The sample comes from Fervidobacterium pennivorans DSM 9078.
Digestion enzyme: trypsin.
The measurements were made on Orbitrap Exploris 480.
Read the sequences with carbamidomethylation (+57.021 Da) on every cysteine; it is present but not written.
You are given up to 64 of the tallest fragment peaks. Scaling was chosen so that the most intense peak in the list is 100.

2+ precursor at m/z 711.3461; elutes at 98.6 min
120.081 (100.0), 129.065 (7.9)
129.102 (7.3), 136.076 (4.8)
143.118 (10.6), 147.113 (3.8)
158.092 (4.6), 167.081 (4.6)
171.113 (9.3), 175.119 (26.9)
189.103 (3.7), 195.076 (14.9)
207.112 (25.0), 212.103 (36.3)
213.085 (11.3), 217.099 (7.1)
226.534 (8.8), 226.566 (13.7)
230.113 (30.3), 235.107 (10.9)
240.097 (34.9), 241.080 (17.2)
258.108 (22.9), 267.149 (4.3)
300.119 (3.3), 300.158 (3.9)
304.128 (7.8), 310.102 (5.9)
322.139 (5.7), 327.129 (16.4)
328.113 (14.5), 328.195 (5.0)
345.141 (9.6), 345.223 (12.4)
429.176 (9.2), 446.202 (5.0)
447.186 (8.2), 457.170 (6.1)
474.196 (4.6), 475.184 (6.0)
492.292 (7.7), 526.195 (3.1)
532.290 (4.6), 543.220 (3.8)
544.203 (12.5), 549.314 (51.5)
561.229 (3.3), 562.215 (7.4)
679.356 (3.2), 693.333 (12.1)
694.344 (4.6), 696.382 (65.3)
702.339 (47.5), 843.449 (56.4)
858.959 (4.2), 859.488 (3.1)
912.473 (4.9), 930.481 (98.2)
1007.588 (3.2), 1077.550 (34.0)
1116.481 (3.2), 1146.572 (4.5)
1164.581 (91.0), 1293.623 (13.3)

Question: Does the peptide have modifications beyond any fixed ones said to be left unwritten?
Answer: No reportable modification.

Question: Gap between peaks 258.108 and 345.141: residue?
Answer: The gap comes to 87.033. The residue that fits is serine (S), residue mass 87.032.

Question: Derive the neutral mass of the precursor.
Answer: M = (m/z − 1.00728) × 2 = 1420.678 Da.

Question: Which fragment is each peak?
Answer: y_1 175.119, y_3 345.223, y_4 492.292, y_5 549.314, y_6 696.382, y_7 843.449, y_8 930.481, y_9 1077.550, y_10 1164.581, y_11 1293.623, b_2 258.108, b_3 345.141, y_1-NH3 158.092, y_3-NH3 328.195, y_5-NH3 532.290, y_6-NH3 679.356, y_8-H2O 912.473, y_10-H2O 1146.572, b_2-H2O 240.097, b_2-NH3 241.080, b_3-H2O 327.129, b_3-NH3 328.113, b_4-H2O 474.196, b_4-NH3 475.184, b_5-H2O 561.229, b_5-NH3 562.215, b_10-H2O 1116.481, a_2 230.113, prec-H2O^2+ 702.339, internal GI-CO 143.118, internal GI 171.113, internal SF-CO 207.112, internal SF 235.107, internal SFS-H2O 304.128, internal SFS 322.139, F immonium 120.081

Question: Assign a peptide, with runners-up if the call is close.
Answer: QESFSFFGFGIR
How sure: confident, 99%